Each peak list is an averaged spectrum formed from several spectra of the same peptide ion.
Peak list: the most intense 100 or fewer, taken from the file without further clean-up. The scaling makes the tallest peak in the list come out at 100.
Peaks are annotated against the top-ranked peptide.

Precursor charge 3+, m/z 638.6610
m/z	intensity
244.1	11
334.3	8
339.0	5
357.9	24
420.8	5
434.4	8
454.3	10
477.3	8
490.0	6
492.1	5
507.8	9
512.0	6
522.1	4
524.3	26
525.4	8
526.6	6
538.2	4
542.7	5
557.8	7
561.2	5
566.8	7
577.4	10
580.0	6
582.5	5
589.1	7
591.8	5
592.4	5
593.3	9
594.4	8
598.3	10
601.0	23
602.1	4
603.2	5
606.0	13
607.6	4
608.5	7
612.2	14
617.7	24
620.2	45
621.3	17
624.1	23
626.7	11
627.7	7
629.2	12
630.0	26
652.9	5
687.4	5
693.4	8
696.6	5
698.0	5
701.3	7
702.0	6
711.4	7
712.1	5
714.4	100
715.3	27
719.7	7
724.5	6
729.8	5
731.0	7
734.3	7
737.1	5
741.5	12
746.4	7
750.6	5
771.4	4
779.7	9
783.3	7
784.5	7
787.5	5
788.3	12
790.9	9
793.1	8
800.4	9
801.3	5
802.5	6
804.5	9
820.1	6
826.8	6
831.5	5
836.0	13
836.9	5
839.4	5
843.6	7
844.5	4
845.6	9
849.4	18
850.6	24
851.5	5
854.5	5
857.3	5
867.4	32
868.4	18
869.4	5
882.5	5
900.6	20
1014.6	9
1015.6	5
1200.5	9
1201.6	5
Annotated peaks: y2 at 244.1, y6++ at 357.9, y4 at 454.3, b4 at 477.3, b9++ at 507.8, y9++ at 524.3, y11-H2O++ at 593.3, b11++ at 601.0, b6-H2O at 693.4, b6 at 711.4, y6 at 714.4, y6 13C at 715.3, b14++ at 779.7, b15++ at 836.0, b8-H2O at 849.4, y15++ at 850.6, b8 at 867.4, b8 13C at 868.4, y8 at 900.6, b9 at 1014.6, b9 13C at 1015.6, b11 at 1200.5, b11 13C at 1201.6
Potential peptides:
- TLDFFSGVFGEPYPLPK [99%]
Modified residues: none; Formula: C94H132N18O25; Calculated monoisotopic mass: 1912.9611 Da; Order not fixed by the main ion series: T1-L2, D3-F4, F5-S6, G7-V8, G10-E11, P12-Y13, P16-K17

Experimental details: Biological source: Schizosaccharomyces pombe. Frag. method: CID. Low-resolution MS/MS; allow 0.5 m/z on fragment masses.